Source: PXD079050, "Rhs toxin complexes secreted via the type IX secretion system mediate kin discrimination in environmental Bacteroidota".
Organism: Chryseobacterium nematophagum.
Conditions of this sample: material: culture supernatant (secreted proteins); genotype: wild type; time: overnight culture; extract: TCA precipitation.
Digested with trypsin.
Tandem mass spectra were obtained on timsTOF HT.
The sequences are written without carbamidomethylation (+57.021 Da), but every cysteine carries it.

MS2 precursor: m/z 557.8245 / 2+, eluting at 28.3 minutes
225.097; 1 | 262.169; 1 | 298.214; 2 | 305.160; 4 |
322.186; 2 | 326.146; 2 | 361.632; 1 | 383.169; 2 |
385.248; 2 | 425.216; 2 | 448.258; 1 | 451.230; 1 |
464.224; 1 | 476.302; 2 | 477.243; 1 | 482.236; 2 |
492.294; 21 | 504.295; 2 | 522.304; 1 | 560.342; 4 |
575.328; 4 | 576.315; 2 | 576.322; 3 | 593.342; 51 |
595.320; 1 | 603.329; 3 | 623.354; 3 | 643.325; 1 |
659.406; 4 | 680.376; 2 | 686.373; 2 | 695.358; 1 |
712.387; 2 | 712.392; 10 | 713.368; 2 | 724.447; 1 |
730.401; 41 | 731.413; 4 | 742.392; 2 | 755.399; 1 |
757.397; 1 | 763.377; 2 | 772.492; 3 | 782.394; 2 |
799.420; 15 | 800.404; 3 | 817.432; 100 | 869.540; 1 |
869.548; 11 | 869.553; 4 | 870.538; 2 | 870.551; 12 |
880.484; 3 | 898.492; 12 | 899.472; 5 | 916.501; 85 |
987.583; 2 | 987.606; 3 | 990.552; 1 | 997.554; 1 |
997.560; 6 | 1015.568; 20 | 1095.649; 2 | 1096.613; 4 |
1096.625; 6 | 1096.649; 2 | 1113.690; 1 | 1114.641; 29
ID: VVVSHTGIFR
Match confidence: almost certain
Theoretical neutral mass: 1113.6295 Da
Precursor mass error: +4.5 ppm
Share of listed intensity explained: 79%
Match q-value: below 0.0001
Protein: Small ribosomal subunit protein bS1 (D1631_12990, A0A3M7L991)
Location: 543-552
Protein's organism: Chryseobacterium nematophagum
Stretches of unproven order: F9-R10
Fragment ions:
y2 322.186
y4 492.294
y5 593.342
y6 730.401
y7 817.432
y8 916.501
y9 1015.568
b3 298.214
b4 385.248
b5 522.304
b6 623.354
b7 680.376
y2-NH3 305.160
y5-H2O 575.328
y5-NH3 576.315
y6-H2O 712.387
y6-NH3 713.368
y7-H2O 799.420
y7-NH3 800.404
y8-H2O 898.492
y8-NH3 899.472
y9-H2O 997.560
b5-H2O 504.295
prec 1114.641
int SH 225.097
int SHT 326.146
int SHTG 383.169
int VSHT 425.216